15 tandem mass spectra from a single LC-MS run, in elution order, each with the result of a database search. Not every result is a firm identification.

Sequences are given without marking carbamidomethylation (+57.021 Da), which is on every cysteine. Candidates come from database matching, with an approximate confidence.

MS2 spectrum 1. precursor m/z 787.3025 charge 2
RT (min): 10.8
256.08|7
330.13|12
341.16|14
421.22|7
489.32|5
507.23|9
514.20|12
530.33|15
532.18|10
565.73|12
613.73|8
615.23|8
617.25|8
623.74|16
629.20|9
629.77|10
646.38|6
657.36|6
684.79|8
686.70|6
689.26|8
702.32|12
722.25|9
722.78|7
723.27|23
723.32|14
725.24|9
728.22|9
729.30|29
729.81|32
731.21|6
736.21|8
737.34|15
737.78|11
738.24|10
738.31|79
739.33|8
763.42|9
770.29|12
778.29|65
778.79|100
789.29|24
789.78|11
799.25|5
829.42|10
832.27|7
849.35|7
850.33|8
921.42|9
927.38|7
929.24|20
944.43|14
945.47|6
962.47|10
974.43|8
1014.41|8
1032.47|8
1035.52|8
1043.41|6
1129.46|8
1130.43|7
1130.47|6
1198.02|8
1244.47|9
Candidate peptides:
1. EAEDSDS(+79.97)DDNIKR - 0.98
Error: -2.3 ppm
Cleavages seen: 7 of 12
Precursor neutral mass: 1572.590 Da
Identified fragments: 330.13 b3, 530.33 y4, 532.18 b5, 613.73 y10-H2O++, 629.20 b6-H2O, 722.78 y12++, 738.31 precursor-H3PO4++, 778.29 precursor-H2O++, 778.79 precursor-NH3++, 829.42 y7-H3PO4, 927.38 y7, 929.24 b8, 944.43 y8-H3PO4, 1129.46 y9, 1244.47 y10

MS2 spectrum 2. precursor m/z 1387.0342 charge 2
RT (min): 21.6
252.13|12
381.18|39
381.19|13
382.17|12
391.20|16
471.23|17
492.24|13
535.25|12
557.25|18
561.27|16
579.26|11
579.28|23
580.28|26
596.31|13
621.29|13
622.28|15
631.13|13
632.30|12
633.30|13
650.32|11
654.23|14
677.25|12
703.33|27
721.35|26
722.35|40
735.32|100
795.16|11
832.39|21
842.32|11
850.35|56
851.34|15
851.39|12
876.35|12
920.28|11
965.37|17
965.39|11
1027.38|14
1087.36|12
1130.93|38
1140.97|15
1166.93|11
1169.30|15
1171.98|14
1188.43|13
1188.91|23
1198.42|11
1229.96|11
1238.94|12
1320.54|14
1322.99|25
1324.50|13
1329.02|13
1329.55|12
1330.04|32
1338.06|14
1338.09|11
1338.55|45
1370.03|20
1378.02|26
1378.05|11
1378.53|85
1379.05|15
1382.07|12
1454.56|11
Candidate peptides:
1. QPATPTAAESS(+79.97)EGEGEEGDDGGETESR - 0.50
2. QPATPTAAES(+79.97)SEGEGEEGDDGGETESR - 0.40
Same sequence; the site is what is uncertain.
Precursor neutral mass: 2772.054 Da
Identified fragments under the best match: 381.18 b4-NH3, 391.20 y3, 492.24 y4, 557.25 internal-PTAAES, 579.28 b6-NH3, 596.31 b6, 621.29 y5, 650.32 b7-NH3, 721.35 b8-NH3, 735.32 y7, 850.35 y8, 965.39 y9, 1188.43 y23++, 1229.96 y24-H2O++, 1238.94 y24++, 1322.99 y26++, 1338.06 precursor-H3PO4++, 1378.02 precursor-H2O++, 1378.53 precursor-NH3++

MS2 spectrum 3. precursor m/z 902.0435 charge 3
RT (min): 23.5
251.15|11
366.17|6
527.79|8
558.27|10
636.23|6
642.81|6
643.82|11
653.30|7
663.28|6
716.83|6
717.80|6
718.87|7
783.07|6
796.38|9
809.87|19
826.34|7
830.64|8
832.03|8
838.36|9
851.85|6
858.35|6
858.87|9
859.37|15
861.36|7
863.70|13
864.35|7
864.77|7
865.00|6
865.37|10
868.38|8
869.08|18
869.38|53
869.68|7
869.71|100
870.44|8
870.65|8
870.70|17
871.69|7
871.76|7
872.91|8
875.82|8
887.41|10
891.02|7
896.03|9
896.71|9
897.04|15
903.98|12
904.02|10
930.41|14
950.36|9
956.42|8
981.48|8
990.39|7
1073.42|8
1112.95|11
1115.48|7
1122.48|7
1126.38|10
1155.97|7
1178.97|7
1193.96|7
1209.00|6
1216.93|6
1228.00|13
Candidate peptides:
1. LHDNPLTDENKEHEADT(+79.97)ANMSDK - 0.30
2. LHDNPLTDENKEHEADTANMS(+79.97)DK - 0.25
Same sequence; the site is what is uncertain.
Precursor neutral mass: 2703.109 Da
Identified fragments under the best match: 251.15 b2, 366.17 b3, 864.35 y22+++, 869.38 precursor-H3PO4+++, 869.71 precursor-H3PO4+++ M+1, 896.03 precursor-H2O+++, 1112.95 b19++

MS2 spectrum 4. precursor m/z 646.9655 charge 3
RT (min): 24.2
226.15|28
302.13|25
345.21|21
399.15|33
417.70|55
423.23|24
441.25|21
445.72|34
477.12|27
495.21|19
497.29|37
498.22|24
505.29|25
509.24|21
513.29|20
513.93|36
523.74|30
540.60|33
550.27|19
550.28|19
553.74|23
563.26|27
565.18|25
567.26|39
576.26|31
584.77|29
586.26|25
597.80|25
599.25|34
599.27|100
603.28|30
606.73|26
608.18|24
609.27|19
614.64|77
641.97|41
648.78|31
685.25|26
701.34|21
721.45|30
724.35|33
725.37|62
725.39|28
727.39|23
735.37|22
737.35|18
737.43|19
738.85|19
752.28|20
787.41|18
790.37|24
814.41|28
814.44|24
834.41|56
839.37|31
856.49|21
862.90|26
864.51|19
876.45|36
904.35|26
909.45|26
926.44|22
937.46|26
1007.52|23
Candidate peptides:
1. (+42.01)-ATSPQKSPS(+79.97)VPKS(+79.97)PTPK - 0.40
2. (+42.01)-ATSPQKSPS(+79.97)VPKSPT(+79.97)PK - 0.30
3. (+42.01)-ATSPQKS(+79.97)PSVPKS(+79.97)PTPK - 0.05
4. (+42.01)-ATSPQKS(+79.97)PSVPKSPT(+79.97)PK - 0.05
Same sequence; the site is what is uncertain.
Precursor neutral mass: 1937.875 Da
Identified fragments under the best match: 226.15 y2-H2O, 302.13 b3, 417.70 y7++, 441.25 internal-SPQK, 509.24 b5-H2O, 550.28 y10-H3PO4++, 599.27 y10++, 609.27 y5, 737.35 y6, 834.41 y7, 839.37 b15-H2O++, 862.90 y15++, 1007.52 b10-H3PO4

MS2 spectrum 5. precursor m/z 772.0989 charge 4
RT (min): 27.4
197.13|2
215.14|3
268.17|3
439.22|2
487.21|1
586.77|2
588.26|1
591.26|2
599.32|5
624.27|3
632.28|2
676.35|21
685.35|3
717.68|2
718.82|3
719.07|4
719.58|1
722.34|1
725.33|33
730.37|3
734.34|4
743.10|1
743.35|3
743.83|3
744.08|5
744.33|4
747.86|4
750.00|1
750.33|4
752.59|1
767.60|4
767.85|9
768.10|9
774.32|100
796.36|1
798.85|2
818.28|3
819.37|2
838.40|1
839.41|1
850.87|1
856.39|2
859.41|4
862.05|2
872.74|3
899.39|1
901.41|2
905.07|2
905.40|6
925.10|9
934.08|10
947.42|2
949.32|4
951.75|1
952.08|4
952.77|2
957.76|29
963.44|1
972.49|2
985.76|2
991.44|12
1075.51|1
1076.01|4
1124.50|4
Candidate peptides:
1. LTASEQAHPQEPAESAHEPRLS(+79.97)AEYEK - 0.50
2. LTASEQAHPQEPAES(+79.97)AHEPRLSAEYEK - 0.35
3. LTASEQAHPQEPAESAHEPRLSAEY(+79.97)EK - 0.05
Same sequence; the site is what is uncertain.
Precursor neutral mass: 3084.366 Da
Identified fragments under the best match: 197.13 b2-H2O, 215.14 b2, 268.17 b3-H2O, 439.22 y3, 586.77 y9++, 588.26 b11-NH3++, 743.83 y26++++, 744.08 y26++++ M+1, 744.33 y26++++ M+2, 750.00 y19+++, 767.60 precursor-H2O++++, 767.85 precursor-NH3++++, 768.10 precursor-NH3++++ M+1, 798.85 y13++, 819.37 y21+++, 838.40 b8, 839.41 b8 M+1, 862.05 y22+++, 905.07 y23+++, 905.40 y23+++ M+1, 934.08 y24+++, 947.42 y16++, 957.76 y25+++, 991.44 y26+++, 1124.50 y19++

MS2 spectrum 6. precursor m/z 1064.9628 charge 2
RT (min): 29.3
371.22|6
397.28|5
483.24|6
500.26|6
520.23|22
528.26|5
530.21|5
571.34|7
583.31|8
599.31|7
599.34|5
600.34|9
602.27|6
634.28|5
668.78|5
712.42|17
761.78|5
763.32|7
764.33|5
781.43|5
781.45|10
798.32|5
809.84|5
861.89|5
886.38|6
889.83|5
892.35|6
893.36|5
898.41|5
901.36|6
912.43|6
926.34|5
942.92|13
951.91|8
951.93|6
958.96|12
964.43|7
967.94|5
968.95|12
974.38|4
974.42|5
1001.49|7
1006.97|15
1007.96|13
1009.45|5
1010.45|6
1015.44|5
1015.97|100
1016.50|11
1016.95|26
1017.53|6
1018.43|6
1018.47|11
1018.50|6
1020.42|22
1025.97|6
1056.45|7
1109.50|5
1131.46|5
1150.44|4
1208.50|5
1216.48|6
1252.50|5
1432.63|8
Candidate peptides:
1. KLEEVLS(+79.97)TEGAEENGNSDK - 0.80
2. KLEEVLST(+79.97)EGAEENGNSDK - 0.20
Same sequence; the site is what is uncertain.
Precursor neutral mass: 2127.911 Da
Identified fragments under the best match: 483.24 b4-NH3, 500.26 b4, 520.23 y5, 571.34 a5, 599.34 b5, 634.28 y6, 712.42 b6, 763.32 y7, 781.45 b7-H3PO4, 942.92 b18-H3PO4++, 951.93 y18-H3PO4++, 1015.97 precursor-H3PO4++, 1020.42 y10, 1056.45 precursor-NH3++, 1109.50 b9, 1131.46 y11-H2O, 1432.63 y14-H3PO4

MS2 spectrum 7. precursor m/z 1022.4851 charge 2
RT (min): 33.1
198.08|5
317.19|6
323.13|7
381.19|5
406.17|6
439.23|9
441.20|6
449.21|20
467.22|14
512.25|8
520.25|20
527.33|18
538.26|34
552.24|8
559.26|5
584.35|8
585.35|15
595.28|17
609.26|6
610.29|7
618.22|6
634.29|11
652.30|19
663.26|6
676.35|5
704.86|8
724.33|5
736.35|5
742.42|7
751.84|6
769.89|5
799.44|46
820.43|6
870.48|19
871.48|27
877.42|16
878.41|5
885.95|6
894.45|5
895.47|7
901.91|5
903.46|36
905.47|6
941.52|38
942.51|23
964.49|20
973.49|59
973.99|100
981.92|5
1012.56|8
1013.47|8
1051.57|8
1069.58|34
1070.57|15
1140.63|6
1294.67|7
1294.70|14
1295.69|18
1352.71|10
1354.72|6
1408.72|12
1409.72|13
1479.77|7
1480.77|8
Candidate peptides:
1. AS(+79.97)PAGTAGGPGAGAAAGGTGPLAAR - 0.90
2. ASPAGT(+79.97)AGGPGAGAAAGGTGPLAAR - 0.05
Same sequence; the site is what is uncertain.
Error: +1.1 ppm
Cleavages seen: 15 of 24
Precursor neutral mass: 2042.956 Da
Identified fragments under the best match: 317.19 y3, 467.22 b6-H3PO4, 527.33 y5, 538.26 b7-H3PO4, 584.35 y6, 595.28 b8-H3PO4, 618.22 b7-H2O, 652.30 b9-H3PO4, 676.35 y17++, 704.86 y18++, 742.42 y8, 799.44 y9, 870.48 y10, 877.42 b12-H3PO4, 894.45 y23-H2O++, 903.46 y23++, 941.52 y11, 973.49 precursor-H3PO4++, 973.99 precursor-H3PO4++ M+1, 1012.56 y12, 1013.47 precursor-H2O++, 1051.57 y13-H2O, 1069.58 y13, 1140.63 y14, 1294.70 y16, 1408.72 y18, 1409.72 y18 M+1, 1479.77 y19, 1480.77 y19 M+1

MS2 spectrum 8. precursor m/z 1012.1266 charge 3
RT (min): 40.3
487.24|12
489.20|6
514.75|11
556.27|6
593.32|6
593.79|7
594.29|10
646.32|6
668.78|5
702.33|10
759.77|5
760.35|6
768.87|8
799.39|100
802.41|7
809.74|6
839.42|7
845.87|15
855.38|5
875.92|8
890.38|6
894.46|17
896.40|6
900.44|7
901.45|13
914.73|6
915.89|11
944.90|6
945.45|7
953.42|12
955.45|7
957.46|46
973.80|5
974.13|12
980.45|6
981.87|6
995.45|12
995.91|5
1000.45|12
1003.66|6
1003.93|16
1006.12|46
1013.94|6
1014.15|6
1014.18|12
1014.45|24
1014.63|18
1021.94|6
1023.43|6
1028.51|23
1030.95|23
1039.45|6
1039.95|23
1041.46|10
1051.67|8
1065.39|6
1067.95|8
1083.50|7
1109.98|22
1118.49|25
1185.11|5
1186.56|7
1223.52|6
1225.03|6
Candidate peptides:
1. IYISNTFS(+79.97)PSKAEGDSAGTAGTPGGTPAGDK - 0.60
2. IYISNTFSPS(+79.97)KAEGDSAGTAGTPGGTPAGDK - 0.10
3. IYIS(+79.97)NTFSPSKAEGDSAGTAGTPGGTPAGDK - 0.05
4. IYISNT(+79.97)FSPSKAEGDSAGTAGTPGGTPAGDK - 0.05
Same sequence; the site is what is uncertain.
Precursor neutral mass: 3033.358 Da
Identified fragments under the best match: 487.24 y5, 514.75 y12++, 556.27 y13-H2O++, 593.79 y14++, 702.33 y8, 799.39 y9, 839.42 b7, 845.87 b15++, 875.92 b17-H3PO4++, 900.44 y10, 915.89 b17-H2O++, 944.90 b18-NH3++, 953.42 b18++, 957.46 y11, 1003.93 b19++, 1006.12 precursor-H2O+++, 1028.51 y12, 1030.95 b20-NH3++, 1039.45 b20++, 1067.95 b21++, 1109.98 b22-NH3++, 1118.49 b22++, 1186.56 y14

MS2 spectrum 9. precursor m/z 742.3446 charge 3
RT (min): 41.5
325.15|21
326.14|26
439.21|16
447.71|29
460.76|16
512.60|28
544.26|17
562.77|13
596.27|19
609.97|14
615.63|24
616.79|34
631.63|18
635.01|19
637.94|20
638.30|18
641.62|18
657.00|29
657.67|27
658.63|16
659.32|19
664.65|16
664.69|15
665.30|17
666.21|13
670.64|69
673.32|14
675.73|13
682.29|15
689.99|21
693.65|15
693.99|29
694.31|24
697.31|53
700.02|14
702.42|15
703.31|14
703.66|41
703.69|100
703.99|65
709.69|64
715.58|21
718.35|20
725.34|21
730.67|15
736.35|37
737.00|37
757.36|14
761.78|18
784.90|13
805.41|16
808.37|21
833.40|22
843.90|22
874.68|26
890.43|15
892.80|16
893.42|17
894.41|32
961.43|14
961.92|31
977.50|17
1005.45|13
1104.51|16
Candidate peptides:
1. S(+79.97)ASSLNHTILAGVHSNDHSVV - 0.30
2. SASSLNHT(+79.97)ILAGVHSNDHSVV - 0.30
3. SASS(+79.97)LNHTILAGVHSNDHSVV - 0.15
4. SAS(+79.97)SLNHTILAGVHSNDHSVV - 0.15
Same sequence; the site is what is uncertain.
Precursor neutral mass: 2224.012 Da
Identified fragments under the best match: 447.71 y8++, 616.79 b12++, 709.69 precursor-H3PO4+++, 736.35 precursor-H2O+++, 784.90 y15-NH3++, 843.90 b17-H3PO4++, 894.41 y8, 961.43 b18++, 1104.51 b10

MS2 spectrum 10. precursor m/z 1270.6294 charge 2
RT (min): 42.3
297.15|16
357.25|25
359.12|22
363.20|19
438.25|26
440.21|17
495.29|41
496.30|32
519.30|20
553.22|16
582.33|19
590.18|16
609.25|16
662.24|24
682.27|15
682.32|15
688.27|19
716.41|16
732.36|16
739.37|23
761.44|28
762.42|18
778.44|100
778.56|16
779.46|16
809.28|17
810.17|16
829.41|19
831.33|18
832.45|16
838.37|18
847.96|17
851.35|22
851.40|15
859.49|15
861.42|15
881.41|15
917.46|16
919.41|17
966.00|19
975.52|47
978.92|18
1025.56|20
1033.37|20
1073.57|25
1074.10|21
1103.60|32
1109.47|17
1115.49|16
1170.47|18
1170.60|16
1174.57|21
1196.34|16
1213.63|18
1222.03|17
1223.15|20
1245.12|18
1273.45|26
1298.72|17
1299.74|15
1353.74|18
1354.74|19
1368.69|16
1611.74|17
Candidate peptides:
1. NLS(+79.97)PTPASPNQGPPPQVPVSPGPPK - 0.70
2. NLSPTPAS(+79.97)PNQGPPPQVPVSPGPPK - 0.15
Same sequence; the site is what is uncertain.
Precursor neutral mass: 2539.244 Da
Identified fragments under the best match: 297.15 b3-H3PO4, 495.29 y5, 519.30 internal-PPPQV, 582.33 y6, 778.44 y8, 831.33 b8-NH3, 917.46 y19-NH3++, 966.00 y20-NH3++, 1073.57 y22++, 1170.47 b11-NH3, 1213.63 y24++, 1353.74 y14, 1354.74 y14 M+1

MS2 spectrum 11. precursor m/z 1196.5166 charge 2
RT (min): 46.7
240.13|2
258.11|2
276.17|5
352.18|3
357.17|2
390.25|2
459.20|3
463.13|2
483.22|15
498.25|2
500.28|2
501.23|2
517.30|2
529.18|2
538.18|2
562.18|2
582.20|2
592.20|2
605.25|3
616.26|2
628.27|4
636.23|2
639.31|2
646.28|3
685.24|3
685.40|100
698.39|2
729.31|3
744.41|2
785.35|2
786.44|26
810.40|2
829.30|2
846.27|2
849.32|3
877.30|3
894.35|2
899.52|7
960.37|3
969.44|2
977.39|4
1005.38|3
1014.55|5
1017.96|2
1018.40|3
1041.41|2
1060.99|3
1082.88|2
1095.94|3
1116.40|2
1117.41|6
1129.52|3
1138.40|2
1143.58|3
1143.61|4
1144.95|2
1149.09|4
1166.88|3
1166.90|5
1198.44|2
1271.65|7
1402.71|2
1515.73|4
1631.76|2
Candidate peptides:
1. S(+79.97)SSLGSYDDEQEDLTPAQLTR - 0.35
2. SSS(+79.97)LGSYDDEQEDLTPAQLTR - 0.20
3. SSSLGS(+79.97)YDDEQEDLTPAQLTR - 0.20
4. SS(+79.97)SLGSYDDEQEDLTPAQLTR - 0.20
Same sequence; the site is what is uncertain.
Precursor neutral mass: 2391.019 Da
Identified fragments under the best match: 258.11 internal-EQ, 276.17 y2, 357.17 b4-H3PO4, 459.20 internal-EDLT, 500.28 y4-NH3, 501.23 b6-H3PO4, 517.30 y4, 685.40 y6, 786.44 y7, 877.30 b8, 894.35 b9-H3PO4, 899.52 y8, 969.44 y17++, 1014.55 y9, 1060.99 y19-NH3++, 1143.61 y10, 1271.65 y11, 1515.73 y13

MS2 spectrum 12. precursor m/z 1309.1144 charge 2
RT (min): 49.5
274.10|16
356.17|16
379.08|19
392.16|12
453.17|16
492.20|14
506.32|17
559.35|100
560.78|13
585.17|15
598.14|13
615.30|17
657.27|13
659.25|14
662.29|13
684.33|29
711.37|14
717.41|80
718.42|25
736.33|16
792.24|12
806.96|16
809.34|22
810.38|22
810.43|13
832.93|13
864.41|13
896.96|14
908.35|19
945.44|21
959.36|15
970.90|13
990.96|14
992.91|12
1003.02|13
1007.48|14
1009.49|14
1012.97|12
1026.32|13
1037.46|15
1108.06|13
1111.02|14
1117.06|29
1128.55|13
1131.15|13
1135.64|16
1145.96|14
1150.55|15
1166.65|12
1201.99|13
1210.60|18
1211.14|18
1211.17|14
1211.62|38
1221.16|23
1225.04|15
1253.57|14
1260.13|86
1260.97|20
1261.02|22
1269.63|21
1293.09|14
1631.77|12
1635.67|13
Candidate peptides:
1. T(+79.97)GQAGSLSGS(+79.97)PKPFSPQLSAPITTK - 0.15
2. TGQAGSLSGS(+79.97)PKPFS(+79.97)PQLSAPITTK - 0.10
3. TGQAGSLS(+79.97)GS(+79.97)PKPFSPQLSAPITTK - 0.10
4. T(+79.97)GQAGSLSGSPKPFS(+79.97)PQLSAPITTK - 0.10
Same sequence; the site is what is uncertain.
Precursor neutral mass: 2616.214 Da
Identified fragments under the best match: 559.35 y5, 684.33 b8-H3PO4, 717.41 y7, 908.35 b10-H3PO4, 945.44 b19-H3PO4++, 1117.06 y22-H2O++, 1260.13 precursor-H3PO4++

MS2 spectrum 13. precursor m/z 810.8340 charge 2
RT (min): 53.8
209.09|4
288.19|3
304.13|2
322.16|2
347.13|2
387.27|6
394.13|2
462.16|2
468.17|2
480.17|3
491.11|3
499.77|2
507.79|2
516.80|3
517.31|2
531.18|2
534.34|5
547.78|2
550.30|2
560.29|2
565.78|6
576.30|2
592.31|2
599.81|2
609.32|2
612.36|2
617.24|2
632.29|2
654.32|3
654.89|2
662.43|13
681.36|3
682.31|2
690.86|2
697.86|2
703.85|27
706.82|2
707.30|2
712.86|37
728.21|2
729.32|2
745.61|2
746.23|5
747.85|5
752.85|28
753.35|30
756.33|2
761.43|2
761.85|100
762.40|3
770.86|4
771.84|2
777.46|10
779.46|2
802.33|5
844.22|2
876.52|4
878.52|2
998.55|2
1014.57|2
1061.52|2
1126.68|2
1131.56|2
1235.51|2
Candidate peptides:
1. (-17.03)-QPS(+79.97)DSS(+79.97)VDKFVLR - 0.90
2. (-17.03)-QPS(+79.97)DS(+79.97)SVDKFVLR - 0.05
Same sequence; the site is what is uncertain.
Error: -6.1 ppm
Cleavages seen: 7 of 12
Precursor neutral mass: 1619.653 Da
Identified fragments under the best match: 209.09 b2, 387.27 y3, 480.17 b5-H3PO4, 491.11 b4, 516.80 y9-H3PO4++, 517.31 y4-NH3, 534.34 y4, 565.78 y9++, 662.43 y5, 746.23 b7-H3PO4, 761.85 precursor-H3PO4++, 777.46 y6, 802.33 precursor-NH3++, 844.22 b7, 876.52 y7, 1235.51 b11-H3PO4

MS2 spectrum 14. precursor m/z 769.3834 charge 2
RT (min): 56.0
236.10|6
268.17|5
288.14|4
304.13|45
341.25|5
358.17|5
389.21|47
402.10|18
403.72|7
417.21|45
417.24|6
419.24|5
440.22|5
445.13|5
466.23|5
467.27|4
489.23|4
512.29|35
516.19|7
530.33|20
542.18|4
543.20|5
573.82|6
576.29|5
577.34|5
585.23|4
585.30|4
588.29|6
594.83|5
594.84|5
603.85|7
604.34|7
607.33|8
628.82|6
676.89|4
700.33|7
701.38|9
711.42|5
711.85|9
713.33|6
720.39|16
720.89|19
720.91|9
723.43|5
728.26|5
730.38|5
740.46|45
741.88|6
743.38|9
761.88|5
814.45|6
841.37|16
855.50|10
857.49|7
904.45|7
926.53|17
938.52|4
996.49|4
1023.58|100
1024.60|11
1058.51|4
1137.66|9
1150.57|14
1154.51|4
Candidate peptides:
1. S(+79.97)FSLPADPILQAAK - 0.55
2. SFS(+79.97)LPADPILQAAK - 0.45
Same sequence; the site is what is uncertain.
Precursor neutral mass: 1536.752 Da
Identified fragments under the best match: 304.13 b3-H3PO4, 402.10 b3, 417.21 b4-H3PO4, 417.24 y4, 419.24 y8-H2O++, 512.29 y10++, 530.33 y5, 585.30 b6-H3PO4, 700.33 b7-H3PO4, 720.39 precursor-H3PO4++, 720.89 precursor-H3PO4++ M+1, 740.46 y7, 855.50 y8, 926.53 y9, 1023.58 y10

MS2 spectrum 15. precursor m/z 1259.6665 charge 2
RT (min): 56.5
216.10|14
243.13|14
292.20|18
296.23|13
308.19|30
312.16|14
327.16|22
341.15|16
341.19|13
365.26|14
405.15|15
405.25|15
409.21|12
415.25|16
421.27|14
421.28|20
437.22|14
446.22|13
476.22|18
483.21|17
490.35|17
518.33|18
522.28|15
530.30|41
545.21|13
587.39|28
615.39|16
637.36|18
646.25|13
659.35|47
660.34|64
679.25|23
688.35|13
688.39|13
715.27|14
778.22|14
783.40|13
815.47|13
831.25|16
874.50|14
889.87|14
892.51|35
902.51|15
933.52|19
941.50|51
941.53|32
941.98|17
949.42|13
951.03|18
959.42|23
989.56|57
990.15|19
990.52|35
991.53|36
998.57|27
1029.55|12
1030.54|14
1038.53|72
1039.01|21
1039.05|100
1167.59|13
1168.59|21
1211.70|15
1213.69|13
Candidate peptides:
1. LELSPPPPLLPVPVVS(+79.97)GSPVGSSGR - 0.30
2. LELSPPPPLLPVPVVSGS(+79.97)PVGSSGR - 0.25
Same sequence; the site is what is uncertain.
Precursor neutral mass: 2517.318 Da
Identified fragments under the best match: 243.13 b2, 405.25 internal-PPPL, 421.28 internal-PPLL, 522.28 b5-H2O, 615.39 internal-PPPPLL, 637.36 b6, 659.35 y7, 892.51 y19-H3PO4++, 941.50 y19++, 989.56 y21-H3PO4++, 1029.55 y21-H2O++, 1038.53 y21++, 1167.59 y13-H3PO4

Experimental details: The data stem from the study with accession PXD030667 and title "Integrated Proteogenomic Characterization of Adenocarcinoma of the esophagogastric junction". The specimen is from Homo sapiens. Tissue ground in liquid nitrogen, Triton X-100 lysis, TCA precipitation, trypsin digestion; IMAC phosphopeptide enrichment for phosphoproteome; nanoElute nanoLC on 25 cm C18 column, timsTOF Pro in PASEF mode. Digestion: trypsin.